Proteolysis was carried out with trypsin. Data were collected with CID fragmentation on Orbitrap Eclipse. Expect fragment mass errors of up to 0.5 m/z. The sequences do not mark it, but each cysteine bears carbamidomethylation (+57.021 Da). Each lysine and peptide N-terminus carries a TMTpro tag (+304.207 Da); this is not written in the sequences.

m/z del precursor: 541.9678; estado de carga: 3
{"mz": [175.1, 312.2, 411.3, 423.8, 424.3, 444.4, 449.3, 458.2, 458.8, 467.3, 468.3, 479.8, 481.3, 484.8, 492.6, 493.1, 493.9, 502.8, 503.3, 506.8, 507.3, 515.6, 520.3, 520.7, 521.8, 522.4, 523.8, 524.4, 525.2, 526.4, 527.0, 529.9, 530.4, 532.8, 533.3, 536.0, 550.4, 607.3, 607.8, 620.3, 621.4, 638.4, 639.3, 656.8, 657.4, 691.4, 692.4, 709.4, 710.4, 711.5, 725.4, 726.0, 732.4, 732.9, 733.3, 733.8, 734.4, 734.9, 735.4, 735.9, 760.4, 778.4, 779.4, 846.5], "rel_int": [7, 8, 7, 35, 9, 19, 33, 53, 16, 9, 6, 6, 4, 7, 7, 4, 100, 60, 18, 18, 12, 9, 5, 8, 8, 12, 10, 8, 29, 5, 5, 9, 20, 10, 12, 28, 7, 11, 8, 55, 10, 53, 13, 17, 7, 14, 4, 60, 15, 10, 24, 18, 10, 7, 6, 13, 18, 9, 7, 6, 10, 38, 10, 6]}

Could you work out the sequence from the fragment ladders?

Precursor m/z 541.9678, charge 3+, neutral mass 1622.882 Da.

The y series is read from the C-terminus and starts from water plus a proton (19.018):
y1 175.1: +156.1 = R
y2 312.2: +137.1 = H
y3 411.3: +99.1 = V
y4 525.2: +113.9 = N
y5 638.4: +113.2 = L/I
y6 709.4: +71.0 = A
y7 846.5: +137.1 = H
MH+ minus the last y ion: 777.4 = an unresolved gap

b ladder, starting at 1.007 for a proton, read from the N-terminus:
b? 620.3: +619.3 = a gap that could be E + W, after taking off the terminal +304.21
b? 691.4: +71.1 = A
b? 778.4: +87.0 = S

These singly charged ions give only part of the sequence: (619.3 Da)ASHALNVHR. Read L as L or I.

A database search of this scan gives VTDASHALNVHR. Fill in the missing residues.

- [TMTpro]-VTD: calculated 619.350, observed 619.3
Total: 1622.881 Da calculated, 1622.882 Da from the precursor.

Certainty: secure, 99%
Fragment matches: 175.1 is y1 | 312.2 is y2 | 411.3 is y3 | 423.8 is y7++ | 449.3 is b6-H2O++ | 458.2 is b6++ | 467.3 is y8++ | 484.8 is b7-H2O++ | 493.9 is b7++ | 502.8 is y9++ | 507.3 is y4-H2O | 525.2 is y4 | 526.4 is y4 isotope | 536.0 is prec-H2O+++ | 550.4 is b8++ | 607.3 is b9++ | 620.3 is b3 | 638.4 is y5 | 639.3 is y5 isotope | 656.8 is b10++ | 691.4 is b4 | 709.4 is y6 | 710.4 is y6 isotope | 725.4 is b11++ | 760.4 is b5-H2O | 778.4 is b5 | 779.4 is b5 isotope | 846.5 is y7